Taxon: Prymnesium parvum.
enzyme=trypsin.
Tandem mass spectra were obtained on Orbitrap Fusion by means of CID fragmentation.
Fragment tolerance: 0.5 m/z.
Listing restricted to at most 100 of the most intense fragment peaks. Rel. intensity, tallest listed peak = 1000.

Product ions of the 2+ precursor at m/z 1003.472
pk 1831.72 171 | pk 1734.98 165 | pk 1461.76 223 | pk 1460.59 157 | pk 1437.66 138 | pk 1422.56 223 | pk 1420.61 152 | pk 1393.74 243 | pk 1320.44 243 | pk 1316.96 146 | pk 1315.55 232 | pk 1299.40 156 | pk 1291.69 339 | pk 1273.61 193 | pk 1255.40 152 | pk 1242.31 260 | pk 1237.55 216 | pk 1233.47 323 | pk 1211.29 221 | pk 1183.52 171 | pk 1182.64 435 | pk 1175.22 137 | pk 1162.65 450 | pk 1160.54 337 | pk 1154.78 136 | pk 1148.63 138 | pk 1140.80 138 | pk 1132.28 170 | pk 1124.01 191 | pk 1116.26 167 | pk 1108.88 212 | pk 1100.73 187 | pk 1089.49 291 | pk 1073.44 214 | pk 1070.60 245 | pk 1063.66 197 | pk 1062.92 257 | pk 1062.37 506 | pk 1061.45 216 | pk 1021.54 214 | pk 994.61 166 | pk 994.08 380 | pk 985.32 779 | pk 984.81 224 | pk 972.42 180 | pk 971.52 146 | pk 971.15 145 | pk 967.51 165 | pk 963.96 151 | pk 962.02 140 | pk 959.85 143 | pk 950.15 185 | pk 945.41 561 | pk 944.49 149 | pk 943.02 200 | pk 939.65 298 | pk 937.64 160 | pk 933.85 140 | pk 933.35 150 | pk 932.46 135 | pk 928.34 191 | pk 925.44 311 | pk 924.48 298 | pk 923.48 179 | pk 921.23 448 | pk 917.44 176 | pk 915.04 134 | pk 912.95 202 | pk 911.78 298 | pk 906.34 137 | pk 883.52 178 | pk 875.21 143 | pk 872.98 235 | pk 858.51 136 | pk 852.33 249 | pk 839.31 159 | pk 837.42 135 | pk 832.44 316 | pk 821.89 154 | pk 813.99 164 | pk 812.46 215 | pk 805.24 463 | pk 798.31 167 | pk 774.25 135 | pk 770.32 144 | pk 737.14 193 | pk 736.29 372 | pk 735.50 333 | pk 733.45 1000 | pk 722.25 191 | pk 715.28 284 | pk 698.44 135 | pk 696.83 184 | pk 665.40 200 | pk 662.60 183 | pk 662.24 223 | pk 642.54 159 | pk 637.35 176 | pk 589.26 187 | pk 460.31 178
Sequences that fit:
1. AAETGDGLETGATVASDVWR (confidence 99%)
Modifications: none
Elemental formula: C84H132N24O33
Calculated monoisotopic mass: 2004.9389 Da
Explained intensity: 21%
Bonds covered: 11 of 19
Protein match: Cytochrome b5 heme-binding domain-containing protein (AB1Y20_000133, A0AB34K5I7)
Location: 178-197
Protein's organism: Prymnesium parvum
Identified fragments: {"y6": 733.45, "b10": 945.41, "y11": 1162.65, "p-H2O(2+)": 994.08, "y12": 1291.69, "y7": 832.44, "b8": 715.28, "y5": 662.24, "y14": 1461.76, "y10": 1061.45, "b12": 1073.44, "b14": 1273.61, "y3": 460.31, "y17": 1734.98, "y18(2+)": 932.46}